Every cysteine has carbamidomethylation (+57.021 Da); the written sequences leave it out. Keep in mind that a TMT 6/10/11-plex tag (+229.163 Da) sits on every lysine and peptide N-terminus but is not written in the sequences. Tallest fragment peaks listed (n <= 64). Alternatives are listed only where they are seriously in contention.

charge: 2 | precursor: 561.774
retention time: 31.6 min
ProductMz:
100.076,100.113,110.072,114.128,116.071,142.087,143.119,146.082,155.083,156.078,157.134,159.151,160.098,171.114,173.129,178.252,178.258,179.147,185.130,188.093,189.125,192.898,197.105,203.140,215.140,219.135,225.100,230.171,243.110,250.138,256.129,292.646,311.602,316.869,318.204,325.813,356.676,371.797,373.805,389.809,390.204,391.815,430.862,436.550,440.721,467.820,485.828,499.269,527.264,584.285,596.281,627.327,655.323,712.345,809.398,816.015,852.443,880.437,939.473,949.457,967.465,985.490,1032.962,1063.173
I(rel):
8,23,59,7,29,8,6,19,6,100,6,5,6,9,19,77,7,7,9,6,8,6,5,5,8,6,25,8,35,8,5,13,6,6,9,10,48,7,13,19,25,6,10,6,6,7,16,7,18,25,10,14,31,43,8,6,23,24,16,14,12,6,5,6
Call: CHGAGPASH (0.99)
Molecular formula: C43[13C]4H72N15[15N]O14S
Theoretical neutral mass: 1121.5239 Da
Intensity explained: 56%
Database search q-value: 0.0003
From protein: Catalase-peroxidase (katG, Q24YU1)
Species: Desulfitobacterium hafniense
Neutral mass: 1121.533 Da
Termini: one end was not made by the enzyme
Stretches of unproven order: none
Marked peaks:
- 156.078: y1+ +H
- 243.110: y2+ +S
- 596.281: y7+
- 390.204: b1+ +C
- 527.264: b2+ +H
- 584.285: b3+ +G
- 655.323: b4+ +A
- 712.345: b5+ +G
- 356.676: b5++
- 809.398: b6+ +P
- 880.437: b7+ +A
- 440.721: b7++
- 967.465: b8+ +S
- 225.100: y2-H2O+
- 949.457: b8-H2O+
- 499.269: a2+
- 627.327: a4+
- 852.443: a7+
- 939.473: a8+
- 155.083: int(GP)
- 256.129: int(PAS)
- 110.072: imm. H
- 230.171: cleaved tag

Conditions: Taxon: Desulfitobacterium hafniense DCB-2. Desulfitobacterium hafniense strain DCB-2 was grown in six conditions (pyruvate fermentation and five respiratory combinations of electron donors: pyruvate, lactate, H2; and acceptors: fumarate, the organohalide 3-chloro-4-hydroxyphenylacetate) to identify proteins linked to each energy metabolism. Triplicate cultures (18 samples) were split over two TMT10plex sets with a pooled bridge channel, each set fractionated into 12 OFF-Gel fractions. The sample: strain: DCB-2; material: cells; extract: OFF-Gel peptide fraction; fraction: 10. Protease: trypsin. Data were collected with HCD fragmentation on Orbitrap Fusion Lumos.